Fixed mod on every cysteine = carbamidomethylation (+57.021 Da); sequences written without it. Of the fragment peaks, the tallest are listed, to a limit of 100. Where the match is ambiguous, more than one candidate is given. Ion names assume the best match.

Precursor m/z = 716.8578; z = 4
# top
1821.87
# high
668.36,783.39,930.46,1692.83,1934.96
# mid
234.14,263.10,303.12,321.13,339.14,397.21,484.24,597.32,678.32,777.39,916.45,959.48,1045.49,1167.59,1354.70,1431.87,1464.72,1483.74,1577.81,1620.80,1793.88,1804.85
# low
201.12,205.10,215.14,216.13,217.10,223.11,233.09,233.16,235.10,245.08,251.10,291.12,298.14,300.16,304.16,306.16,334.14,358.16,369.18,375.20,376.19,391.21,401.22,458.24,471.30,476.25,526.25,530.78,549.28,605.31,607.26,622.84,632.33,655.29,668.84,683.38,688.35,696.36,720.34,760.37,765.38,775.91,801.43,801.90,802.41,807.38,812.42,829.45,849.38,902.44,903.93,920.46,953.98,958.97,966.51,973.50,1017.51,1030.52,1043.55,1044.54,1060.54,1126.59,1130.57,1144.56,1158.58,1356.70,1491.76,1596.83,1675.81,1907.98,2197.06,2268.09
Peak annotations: {"201.12": "IS internal", "216.13": "y2-H2O", "223.11": "SY-CO internal", "234.14": "y2", "245.08": "DE internal", "251.10": "SY internal", "263.10": "FD internal", "298.14": "PAE internal", "300.16": "DAI internal", "321.13": "b3-H2O", "334.14": "FDA internal", "339.14": "b3", "358.16": "EID internal", "376.19": "IFD internal", "391.21": "PVGH internal", "397.21": "y3", "484.24": "y4", "526.25": "PAEID internal", "549.28": "b5", "597.32": "y5", "655.29": "PAEIDE internal", "668.36": "y6", "678.32": "b6", "688.35": "y25^4", "760.37": "b7-NH3", "765.38": "y13^2", "777.39": "b7", "783.39": "y7", "902.44": "b17-H2O^2", "930.46": "y8", "958.97": "b18-H2O^2", "973.50": "b9", "1158.58": "y21^2", "1167.59": "b11", "1464.72": "b14", "1577.81": "b15", "1675.81": "b16-NH3", "1692.83": "b16", "1793.88": "a17", "1804.85": "b17-NH3", "1821.87": "b17", "1934.96": "b18", "2197.06": "b20", "2268.09": "b21"}
Match: NSHPIEVPVGHPAEIDEIFDAISYSK
Chance of being right: 99%
Lower-ranked matches: none in contention
Chemical formula: C129H194N32O42; Mass error: -0.3 ppm; Explained intensity: 75%; Backbone bonds with an ion: 19 of 25; Organism: Nematostella vectensis; Residues whose order the peaks leave open: S2-H3, P4-I5, P8-V9, G10-H11, P12-A13, S25-K26

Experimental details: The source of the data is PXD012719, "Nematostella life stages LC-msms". The sample analysed here came from Nematostella vectensis. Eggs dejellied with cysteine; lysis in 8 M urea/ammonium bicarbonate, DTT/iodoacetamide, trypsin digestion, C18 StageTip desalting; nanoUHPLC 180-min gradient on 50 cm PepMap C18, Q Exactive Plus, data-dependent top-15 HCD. The protease here was trypsin. The software merged each recognised isotope cluster into one peak at charge 1.